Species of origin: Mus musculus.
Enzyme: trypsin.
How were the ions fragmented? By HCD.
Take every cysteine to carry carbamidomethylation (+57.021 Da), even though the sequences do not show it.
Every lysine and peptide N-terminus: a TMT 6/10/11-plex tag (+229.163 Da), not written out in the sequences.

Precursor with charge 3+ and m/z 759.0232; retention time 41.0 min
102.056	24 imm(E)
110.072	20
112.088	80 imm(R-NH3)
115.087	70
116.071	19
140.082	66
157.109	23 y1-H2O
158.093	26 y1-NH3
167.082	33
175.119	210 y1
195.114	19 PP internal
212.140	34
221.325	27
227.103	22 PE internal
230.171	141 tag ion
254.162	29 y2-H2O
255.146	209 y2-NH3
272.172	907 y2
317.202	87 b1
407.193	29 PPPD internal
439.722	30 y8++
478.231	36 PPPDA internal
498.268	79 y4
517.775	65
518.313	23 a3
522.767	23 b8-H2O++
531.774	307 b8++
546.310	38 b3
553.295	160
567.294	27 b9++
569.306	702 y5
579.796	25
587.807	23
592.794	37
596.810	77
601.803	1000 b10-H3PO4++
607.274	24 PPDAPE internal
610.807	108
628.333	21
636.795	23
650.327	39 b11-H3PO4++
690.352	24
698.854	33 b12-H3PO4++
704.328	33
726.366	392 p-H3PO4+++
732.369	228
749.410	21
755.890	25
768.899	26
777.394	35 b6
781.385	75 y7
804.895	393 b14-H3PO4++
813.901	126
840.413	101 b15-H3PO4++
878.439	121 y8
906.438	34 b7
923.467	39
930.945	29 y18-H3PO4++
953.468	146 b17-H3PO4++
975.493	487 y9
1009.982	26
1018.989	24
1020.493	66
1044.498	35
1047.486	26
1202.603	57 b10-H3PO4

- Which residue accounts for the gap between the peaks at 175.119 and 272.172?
  The distance between the peaks is 97.053, which fits the residue mass of proline (P), 97.053.

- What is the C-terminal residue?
  Residue: arginine (R).

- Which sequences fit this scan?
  {"STQSGSERAS(ph)PPPDAPEPR": "secure"}

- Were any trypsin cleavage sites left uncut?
  1: after R8.